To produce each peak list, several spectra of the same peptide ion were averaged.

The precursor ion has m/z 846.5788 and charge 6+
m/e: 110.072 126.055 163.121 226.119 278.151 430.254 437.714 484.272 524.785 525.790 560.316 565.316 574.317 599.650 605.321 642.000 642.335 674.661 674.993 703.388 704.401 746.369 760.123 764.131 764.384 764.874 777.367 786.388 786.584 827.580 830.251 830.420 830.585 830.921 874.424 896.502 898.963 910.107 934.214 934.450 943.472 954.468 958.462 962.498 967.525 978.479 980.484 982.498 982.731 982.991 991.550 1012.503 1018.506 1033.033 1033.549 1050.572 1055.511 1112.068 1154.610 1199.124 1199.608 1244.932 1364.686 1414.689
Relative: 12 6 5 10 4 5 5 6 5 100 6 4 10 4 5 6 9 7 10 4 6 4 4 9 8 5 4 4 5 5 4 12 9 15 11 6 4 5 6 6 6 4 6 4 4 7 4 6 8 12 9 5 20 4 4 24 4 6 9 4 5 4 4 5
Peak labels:
704.401	y4
991.550	y7 +STV
1154.610	y8 +Y
896.502	y12²⁺
982.498	y14²⁺ +GD
1033.033	y15²⁺ +T
1112.068	y17²⁺ +GT
1199.124	y19²⁺ +SS
1414.689	y24²⁺
943.472	y24³⁺
1018.506	y26³⁺ +PQ
1244.932	y32³⁺
430.254	b2 +[+144.1021]-ER
967.525	b7
484.272	b7²⁺
674.661	b16³⁺
1050.572	b8-H3PO4
525.790	b8-H3PO4²⁺
574.317	b9-H3PO4²⁺
962.498	b16-H3PO4²⁺
830.251	p-H3PO4⁶⁺
226.119	internal QP
110.072	H immonium
674.993	b16³⁺ isotope
830.420	p-H3PO4⁶⁺ isotope
830.585	p-H3PO4⁶⁺ 2nd isotope
982.991	y14²⁺ isotope
1033.549	y15²⁺ isotope
1199.608	y19²⁺ isotope
Assignment: [+144.1021]-ERPPETLT[+79.9663]PPPPYGHQPQTGSGESSGTTGDK[+144.1021]DHLYSTVC[+57.0215]K[+144.1021]PR
Match probability: 0.90
Chemical formula: C207[13C]9H338N60[15N]3O74PS; Theoretical neutral mass: 5073.4293 Da; Explained intensity: 62%; Cleavages seen: 13 of 41; From protein: Transforming growth factor beta-1-induced transcript 1 protein (Tgfb1i1, Q62219)

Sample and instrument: Sample from Mus musculus. The data were collected using HCD fragmentation.